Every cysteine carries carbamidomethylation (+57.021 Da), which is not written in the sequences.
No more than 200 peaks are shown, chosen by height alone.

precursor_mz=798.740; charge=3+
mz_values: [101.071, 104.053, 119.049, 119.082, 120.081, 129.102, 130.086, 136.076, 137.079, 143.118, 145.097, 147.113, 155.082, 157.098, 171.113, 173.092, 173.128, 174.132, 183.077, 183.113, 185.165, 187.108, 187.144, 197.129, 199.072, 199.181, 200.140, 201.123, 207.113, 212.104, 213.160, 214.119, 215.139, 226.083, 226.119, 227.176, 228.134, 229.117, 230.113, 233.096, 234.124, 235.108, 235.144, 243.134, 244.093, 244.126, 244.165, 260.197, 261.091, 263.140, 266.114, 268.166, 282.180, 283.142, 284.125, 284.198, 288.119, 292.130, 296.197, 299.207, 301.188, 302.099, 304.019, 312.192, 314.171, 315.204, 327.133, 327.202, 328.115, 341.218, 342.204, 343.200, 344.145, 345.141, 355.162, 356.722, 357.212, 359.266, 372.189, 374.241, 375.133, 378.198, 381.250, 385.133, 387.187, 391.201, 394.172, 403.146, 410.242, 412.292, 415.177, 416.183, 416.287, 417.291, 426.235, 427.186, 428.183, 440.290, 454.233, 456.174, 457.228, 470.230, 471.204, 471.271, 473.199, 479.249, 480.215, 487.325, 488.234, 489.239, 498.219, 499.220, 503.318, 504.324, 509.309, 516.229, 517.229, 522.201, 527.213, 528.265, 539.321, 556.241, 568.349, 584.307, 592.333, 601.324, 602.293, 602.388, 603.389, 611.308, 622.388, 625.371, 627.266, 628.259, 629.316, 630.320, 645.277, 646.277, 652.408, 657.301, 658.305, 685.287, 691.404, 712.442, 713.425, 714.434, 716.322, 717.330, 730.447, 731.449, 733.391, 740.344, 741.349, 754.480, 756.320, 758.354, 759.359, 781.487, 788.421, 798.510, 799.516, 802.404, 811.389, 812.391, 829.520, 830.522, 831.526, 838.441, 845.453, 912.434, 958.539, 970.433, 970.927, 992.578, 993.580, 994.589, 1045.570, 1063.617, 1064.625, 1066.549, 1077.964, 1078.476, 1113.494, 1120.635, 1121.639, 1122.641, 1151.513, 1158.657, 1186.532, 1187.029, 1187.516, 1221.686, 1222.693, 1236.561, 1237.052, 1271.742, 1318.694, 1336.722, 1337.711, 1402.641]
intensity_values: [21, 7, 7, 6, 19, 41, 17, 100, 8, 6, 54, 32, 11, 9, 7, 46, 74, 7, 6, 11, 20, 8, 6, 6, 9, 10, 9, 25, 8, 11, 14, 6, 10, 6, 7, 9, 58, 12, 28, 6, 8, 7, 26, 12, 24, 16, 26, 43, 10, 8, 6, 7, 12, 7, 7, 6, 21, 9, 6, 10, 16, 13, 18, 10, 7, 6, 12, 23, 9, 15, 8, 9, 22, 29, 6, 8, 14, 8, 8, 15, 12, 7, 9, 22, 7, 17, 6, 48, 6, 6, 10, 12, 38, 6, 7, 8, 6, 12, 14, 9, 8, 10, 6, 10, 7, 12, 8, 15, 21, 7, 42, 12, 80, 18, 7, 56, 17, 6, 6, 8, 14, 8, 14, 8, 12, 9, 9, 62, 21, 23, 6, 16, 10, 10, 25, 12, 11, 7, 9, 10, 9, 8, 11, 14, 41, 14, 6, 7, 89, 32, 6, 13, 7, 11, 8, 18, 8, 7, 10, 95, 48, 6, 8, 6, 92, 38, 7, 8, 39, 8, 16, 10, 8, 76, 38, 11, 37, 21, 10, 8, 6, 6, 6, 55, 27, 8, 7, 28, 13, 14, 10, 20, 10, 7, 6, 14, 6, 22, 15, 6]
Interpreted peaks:
Imm-Q: 101.071
y1-18: 129.102
y1-17: 130.086
Imm-Y: 136.076
Imm-Y 13C: 137.079
a2: 145.097
y1: 147.113
b2-18: 155.082
GV internal: 157.098
b2: 173.092
VL-28 internal: 185.165
VS internal: 187.108
LI-28 internal: 199.181
VQ-28 internal: 200.140
DL-28 internal: 201.123
AY-28 internal: 207.113
TQ-18 internal: 212.104
VL internal: 213.160
IE-28 internal: 215.139
LI internal: 227.176
VQ internal: 228.134
DL internal: 229.117
TQ internal: 230.113
AY internal: 235.108
YV-28 internal: 235.144
IE internal: 243.134
QD internal: 244.093
y2: 260.197
YV internal: 263.140
b3: 288.119
GAY internal: 292.130
ADD internal: 302.099
IEA internal: 314.171
VQV internal: 327.202
DLI internal: 342.204
VSGV internal: 343.200
DDL internal: 344.145
TQD internal: 345.141
y7-18^2: 356.722
y7-17^2: 357.212
y3: 359.266
QVSG internal: 372.189
b4-18: 385.133
YVQ internal: 391.201
b4: 403.146
y4: 416.287
y4 13C: 417.291
DDLI internal: 457.228
a5: 488.234
a5 13C: 489.239
b5-18: 498.219
b5-18 13C: 499.220
y5: 503.318
y5 13C: 504.324
b5: 516.229
b5 13C: 517.229
y6: 602.388
y6 13C: 603.389
b6-18: 611.308
b6: 629.316
b6 13C: 630.320
y7-18: 712.442
y7-17: 713.425
y7-17 13C: 714.434
y7: 730.447
y7 13C: 731.449
b7-18: 740.344
b7-18 13C: 741.349
b7: 758.354
b7 13C: 759.359
b8-18: 811.389
b8-18 13C: 812.391
y8: 829.520
y8 13C: 830.522
y8 13C2: 831.526
b9-18: 912.434
y9: 992.578
y9 13C: 993.580
y9 13C2: 994.589
y10: 1063.617
y10 13C: 1064.625
y11: 1120.635
y11 13C: 1121.639
y11 13C2: 1122.641
y12: 1221.686
y12 13C: 1222.693
y13-18: 1318.694
y13: 1336.722
b14: 1402.641
Peptide candidates: {"TADDLIEATQDTGAYVQVSGVLK": "almost certain, 99%"}
Mods: none; Molecular formula: C103H168N26O39; Theoretical neutral mass: 2393.1962 Da; Matched intensity: 62%; Cleavages seen: 19 of 22; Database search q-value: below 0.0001; Protein's organism: Helicobacter cinaedi; Order not fixed by the main ion series: T1-A2, A8-Q10

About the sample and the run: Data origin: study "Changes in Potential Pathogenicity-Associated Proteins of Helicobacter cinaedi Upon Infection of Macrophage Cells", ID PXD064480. Organism(s): Helicobacter cinaedi CCUG 18818 = ATCC BAA-847. Conditions of this sample: strain: ATCC BAA-847. Protein cleavage by trypsin. Measured on Q Exactive HF.